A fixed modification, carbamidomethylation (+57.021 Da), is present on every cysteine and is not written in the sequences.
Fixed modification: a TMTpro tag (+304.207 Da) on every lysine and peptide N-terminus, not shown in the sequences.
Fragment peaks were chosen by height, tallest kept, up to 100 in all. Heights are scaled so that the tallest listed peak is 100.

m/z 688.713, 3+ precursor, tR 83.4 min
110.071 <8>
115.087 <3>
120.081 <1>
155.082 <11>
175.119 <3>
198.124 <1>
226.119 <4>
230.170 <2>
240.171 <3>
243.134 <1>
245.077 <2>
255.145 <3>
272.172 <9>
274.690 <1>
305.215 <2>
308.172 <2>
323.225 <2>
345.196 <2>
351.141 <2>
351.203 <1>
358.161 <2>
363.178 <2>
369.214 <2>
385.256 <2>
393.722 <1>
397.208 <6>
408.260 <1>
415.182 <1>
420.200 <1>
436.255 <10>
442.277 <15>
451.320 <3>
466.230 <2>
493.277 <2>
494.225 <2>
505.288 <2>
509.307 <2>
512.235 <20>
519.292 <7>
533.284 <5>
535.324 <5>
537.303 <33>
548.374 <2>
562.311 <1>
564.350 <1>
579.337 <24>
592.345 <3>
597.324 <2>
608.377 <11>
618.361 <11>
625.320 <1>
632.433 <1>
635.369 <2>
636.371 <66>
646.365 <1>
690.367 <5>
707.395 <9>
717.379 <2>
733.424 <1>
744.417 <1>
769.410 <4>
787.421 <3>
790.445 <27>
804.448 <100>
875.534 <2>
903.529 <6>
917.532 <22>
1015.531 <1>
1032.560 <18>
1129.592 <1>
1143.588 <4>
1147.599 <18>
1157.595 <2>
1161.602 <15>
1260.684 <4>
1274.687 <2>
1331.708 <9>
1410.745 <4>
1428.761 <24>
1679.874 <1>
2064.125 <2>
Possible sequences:
* MTVPGLEDLPQHGLPR (confidence 0.99)
Mods: only the fixed ones
Elemental formula: C85[13C]7H151N23[15N]2O26S
Protein match: Fatty acid synthase (Fasn, P12785)
Location: 1160-1175
Organism: Rattus norvegicus
Assigned peaks:
175.119,y1+
272.172,y2+
385.256,y3+
442.277,y4+
579.337,y5+
707.395,y6+
804.448,y7+
917.532,y8+
1161.602,y10+
1274.687,y11+
1331.708,y12+
1428.761,y13+
436.255,b1+
537.303,b2+
636.371,b3+
733.424,b4+
790.445,b5+
903.529,b6+
1147.599,b8+
1260.684,b9+
1679.874,b13+
255.145,y2-NH3+
562.311,y5-NH3+
690.367,y6-NH3+
787.421,y7-NH3+
1015.531,y9-NH3+
1143.588,y10-H2O+
1410.745,y13-H2O+
519.292,b2-H2O+
618.361,b3-H2O+
1129.592,b8-H2O+
408.260,a1+
509.307,a2+
608.377,a3+
875.534,a6+
1032.560,parent++
2064.125,parent+
155.082,internal PG
198.124,internal PQ-CO
226.119,internal PQ
243.134,internal LE
245.077,internal ED
308.172,internal HGL
358.161,internal LED
363.178,internal PQH
397.208,internal PGLE
415.182,internal GLED
420.200,internal PQHG
512.235,internal PGLED
533.284,internal PQHGL
625.320,internal PGLEDL
110.071,H immonium
305.215,whole tag

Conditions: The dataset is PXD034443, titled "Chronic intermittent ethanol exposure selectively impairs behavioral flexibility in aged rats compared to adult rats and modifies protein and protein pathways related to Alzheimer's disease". Taxonomy: Rattus norvegicus. Sample conditions: material: hippocampus; time: young adult (8 weeks old at start); tmt mix: ethanol gavage and water gavage rats; fraction: 4. Digestion of the proteins employed trypsin. The peptides were measured on Q Exactive HF.